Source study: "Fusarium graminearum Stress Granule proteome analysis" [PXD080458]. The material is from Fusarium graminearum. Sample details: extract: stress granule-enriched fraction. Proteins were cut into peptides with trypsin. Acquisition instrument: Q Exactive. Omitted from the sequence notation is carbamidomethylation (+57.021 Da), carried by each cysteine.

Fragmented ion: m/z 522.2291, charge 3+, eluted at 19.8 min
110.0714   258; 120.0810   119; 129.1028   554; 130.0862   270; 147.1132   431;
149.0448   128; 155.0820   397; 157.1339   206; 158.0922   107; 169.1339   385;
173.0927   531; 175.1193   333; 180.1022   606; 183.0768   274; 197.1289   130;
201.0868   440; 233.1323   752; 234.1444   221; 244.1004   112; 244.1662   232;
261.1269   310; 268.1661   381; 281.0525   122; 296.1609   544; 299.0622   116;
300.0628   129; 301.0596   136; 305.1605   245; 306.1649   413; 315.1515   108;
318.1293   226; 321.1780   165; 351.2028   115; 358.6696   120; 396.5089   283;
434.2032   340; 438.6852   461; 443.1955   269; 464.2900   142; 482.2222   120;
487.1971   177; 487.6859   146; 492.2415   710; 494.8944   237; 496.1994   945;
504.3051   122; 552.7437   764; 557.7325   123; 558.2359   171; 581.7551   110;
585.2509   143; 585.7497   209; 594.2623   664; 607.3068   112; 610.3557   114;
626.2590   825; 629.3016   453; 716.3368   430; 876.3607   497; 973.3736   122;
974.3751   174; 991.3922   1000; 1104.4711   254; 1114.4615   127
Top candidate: EAIM[Oxidation]IDCSHGNSSK [near certain]
Chemical formula: C61H101N19O25S2 | Monoisotopic mass: 1563.6657 Da | Precursor error: -0.2 ppm | Backbone bonds with an ion: 11 of 13 | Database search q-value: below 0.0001 | Taxon: Gibberella zeae | Measured neutral mass: 1563.665 Da | Stretches of unproven order: E1-A2, G10-N11
Peak labels: 991.3922 [y9], 496.1994 [y9++], 626.2590 [y11++], 552.7437 [y10++], 233.1323 [internal IM[Oxidation]-CO], 492.2415 [y5], 594.2623 [y11-CH4SO++], 129.1028 [y1-H2O], 296.1609 [b3-H2O], 173.0927 [a2], 876.3607 [y8], 438.6852 [y8++], 629.3016 [y6], 201.0868 [b2], 147.1132 [y1], 716.3368 [y7], 261.1269 [internal IM[Oxidation]], 183.0768 [b2-H2O], 130.0862 [y1-NH3], 443.1955 [b4-H2O], 110.0714 [imm H], 1104.4711 [y10], 234.1444 [y2], 487.1971 [y9-H2O++], 974.3751 [y9-NH3], 321.1780 [y3], 487.6859 [y9-NH3++], 973.3736 [y9-H2O], 358.6696 [y7++], 315.1515 [y6++]